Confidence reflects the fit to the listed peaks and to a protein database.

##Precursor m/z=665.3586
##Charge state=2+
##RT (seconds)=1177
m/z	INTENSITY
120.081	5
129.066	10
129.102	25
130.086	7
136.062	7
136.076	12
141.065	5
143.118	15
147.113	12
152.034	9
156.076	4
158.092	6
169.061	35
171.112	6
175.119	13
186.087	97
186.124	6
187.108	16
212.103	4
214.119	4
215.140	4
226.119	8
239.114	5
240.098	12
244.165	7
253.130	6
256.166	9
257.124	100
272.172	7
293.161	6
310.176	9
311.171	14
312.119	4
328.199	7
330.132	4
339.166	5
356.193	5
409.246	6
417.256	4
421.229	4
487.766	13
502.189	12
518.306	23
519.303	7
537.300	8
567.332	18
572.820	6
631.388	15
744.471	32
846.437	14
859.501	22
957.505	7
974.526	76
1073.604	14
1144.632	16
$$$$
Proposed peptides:
#1 GQAVN(deam)DLITNRK: firm, 99%
Mods: deamidation on N5; Theoretical neutral mass: 1328.7048 Da; Explained intensity: 72%; Backbone bonds with an ion: 9 of 11; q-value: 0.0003; Source protein: Carboxylesterase 1F (Ces1f, Q91WU0); Protein's organism: Mus musculus
Peaks accounted for: 147.113 y1, 417.256 y3, 518.306 y4, 631.388 y5, 744.471 y6, 859.501 y7, 974.526 y8, 487.766 y8++, 1073.604 y9, 537.300 y9++, 1144.632 y10, 572.820 y10++, 186.087 b2, 257.124 b3, 356.193 b4, 129.102 y1-H2O, 130.086 y1-NH3, 957.505 y8-NH3, 169.061 b2-NH3, 239.114 b3-H2O, 240.098 b3-NH3, 339.166 b4-NH3, 158.092 a2, 328.199 a4, 143.118 internal-AV-CO, 171.112 internal-AV, 215.140 internal-IT, 330.132 internal-VN(deam)D

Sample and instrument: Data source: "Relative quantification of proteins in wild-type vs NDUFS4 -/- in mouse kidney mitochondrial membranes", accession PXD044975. Species sampled: Mus musculus. Recorded for this sample: material: kidney mitochondrial membranes; genotype: wild type; health: healthy; time: age 4-5 weeks. Peptides were produced with trypsin as the protease. The instrument was Q Exactive HF, and the fragmentation method was HCD.